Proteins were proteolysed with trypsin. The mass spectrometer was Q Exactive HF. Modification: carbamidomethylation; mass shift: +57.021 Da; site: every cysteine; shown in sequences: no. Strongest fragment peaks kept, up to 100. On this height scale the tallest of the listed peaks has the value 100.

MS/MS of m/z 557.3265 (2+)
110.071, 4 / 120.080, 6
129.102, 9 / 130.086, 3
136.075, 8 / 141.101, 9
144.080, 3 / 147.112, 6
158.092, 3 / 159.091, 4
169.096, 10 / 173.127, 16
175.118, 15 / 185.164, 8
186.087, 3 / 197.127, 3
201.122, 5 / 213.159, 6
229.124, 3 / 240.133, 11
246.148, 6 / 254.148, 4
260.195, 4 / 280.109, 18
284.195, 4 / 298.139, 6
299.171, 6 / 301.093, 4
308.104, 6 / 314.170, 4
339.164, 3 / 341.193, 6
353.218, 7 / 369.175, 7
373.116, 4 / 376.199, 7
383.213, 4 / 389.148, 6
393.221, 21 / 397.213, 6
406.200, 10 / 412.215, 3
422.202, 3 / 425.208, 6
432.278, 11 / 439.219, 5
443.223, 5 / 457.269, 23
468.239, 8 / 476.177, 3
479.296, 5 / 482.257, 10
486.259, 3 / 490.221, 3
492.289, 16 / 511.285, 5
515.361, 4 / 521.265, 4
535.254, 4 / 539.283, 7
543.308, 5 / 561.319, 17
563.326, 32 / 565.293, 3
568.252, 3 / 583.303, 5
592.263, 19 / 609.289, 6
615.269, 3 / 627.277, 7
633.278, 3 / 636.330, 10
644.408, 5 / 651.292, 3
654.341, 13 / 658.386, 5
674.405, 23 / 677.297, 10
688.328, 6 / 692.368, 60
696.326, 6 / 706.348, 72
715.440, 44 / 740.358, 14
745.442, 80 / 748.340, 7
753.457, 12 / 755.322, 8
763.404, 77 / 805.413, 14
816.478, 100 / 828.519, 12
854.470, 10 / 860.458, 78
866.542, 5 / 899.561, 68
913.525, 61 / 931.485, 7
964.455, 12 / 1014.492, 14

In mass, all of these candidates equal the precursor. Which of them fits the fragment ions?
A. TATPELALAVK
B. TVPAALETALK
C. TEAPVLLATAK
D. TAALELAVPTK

B, namely TVPAALETALK.

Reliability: confident, 99%
Fragment ions: 129.102: y1-H2O, 130.086: y1-NH3, 147.112: y1, 173.127: a2, 201.122: b2, 240.133: internal PAA, 260.195: y2, 314.170: internal ALE, 353.218: internal PAAL, 432.278: y4, 457.269: y9^2, 482.257: internal PAALE, 543.308: y5-H2O, 561.319: y5, 583.303: internal PAALET, 674.405: y6, 745.442: y7, 816.478: y8, 913.525: y9